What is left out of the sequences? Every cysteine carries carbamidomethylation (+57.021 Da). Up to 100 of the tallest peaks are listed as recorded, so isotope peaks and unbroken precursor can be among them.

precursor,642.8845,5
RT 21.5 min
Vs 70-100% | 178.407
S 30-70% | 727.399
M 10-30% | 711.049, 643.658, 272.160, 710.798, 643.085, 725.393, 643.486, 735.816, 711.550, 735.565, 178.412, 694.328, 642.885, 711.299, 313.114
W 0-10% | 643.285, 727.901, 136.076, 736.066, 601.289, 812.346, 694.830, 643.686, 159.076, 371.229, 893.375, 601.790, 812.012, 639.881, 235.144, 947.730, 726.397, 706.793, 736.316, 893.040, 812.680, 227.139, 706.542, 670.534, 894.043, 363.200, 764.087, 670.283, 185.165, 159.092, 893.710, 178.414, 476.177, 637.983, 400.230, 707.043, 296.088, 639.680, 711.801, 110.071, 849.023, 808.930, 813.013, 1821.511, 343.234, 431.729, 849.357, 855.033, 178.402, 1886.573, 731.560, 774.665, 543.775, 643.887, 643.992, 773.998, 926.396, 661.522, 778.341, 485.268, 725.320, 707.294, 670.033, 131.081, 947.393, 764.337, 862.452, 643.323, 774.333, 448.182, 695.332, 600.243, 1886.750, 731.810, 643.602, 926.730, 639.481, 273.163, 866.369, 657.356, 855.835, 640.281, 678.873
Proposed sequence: TGLVYDQNM[+15.9949]M[+15.9949]NHCNLWDSHHPEVPQR, probability 98%
Modified residues: oxidation on M9 and oxidation on M10
Calculated mass: 3209.3866 Da
Precursor error: -0.1 ppm
Neutral mass: 3209.386 Da
Order not shown by the fragments: T1-G2, D6-Q7, M9-N14, S18-H19, P21-V23, P24-R26
Annotation:
b3: 272.160
precursor^5 isotope: 643.085
y6: 725.393
precursor^5 3rd isotope: 643.486
y11++: 694.328
precursor^5: 642.885
precursor^5 2nd isotope: 643.285
imm Y: 136.076
y10++: 601.289
y19+++ isotope: 812.346
y11++ isotope: 694.830
b2: 159.076
b4: 371.229
y21+++ isotope: 893.375
y10++ isotope: 601.790
y19+++: 812.012
precursor-NH3^5 2nd isotope: 639.881
y22+++ isotope: 947.730
y6 isotope: 726.397
y21+++: 893.040
y19+++ 2nd isotope: 812.680
y21+++ 3rd isotope: 894.043
y6++: 363.200
imm W: 159.092
y21+++ 2nd isotope: 893.710
y3: 400.230
precursor-NH3^5 isotope: 639.680
imm H: 110.071
y19+++ 3rd isotope: 813.013
a4: 343.234
y7++: 431.729
y18+++ 2nd isotope: 774.665
y9++: 543.775
y18+++: 773.998
a2: 131.081
y22+++: 947.393
y7: 862.452
y18+++ isotope: 774.333
y11++ 2nd isotope: 695.332
precursor-NH3^5: 639.481
b3 isotope: 273.163
b14++: 855.835

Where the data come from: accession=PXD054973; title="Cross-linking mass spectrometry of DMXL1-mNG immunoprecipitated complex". The origin of the sample is Homo sapiens. Sample conditions: strain: U2OS; material: cells; genotype: DMXL1-mNeonGreen tagged; extract: anti-mNeonGreen immunoprecipitate, DSSO cross-linked peptides. Proteins were subjected to digestion with trypsin. MS/MS on Orbitrap Fusion Lumos, fragmentation by HCD.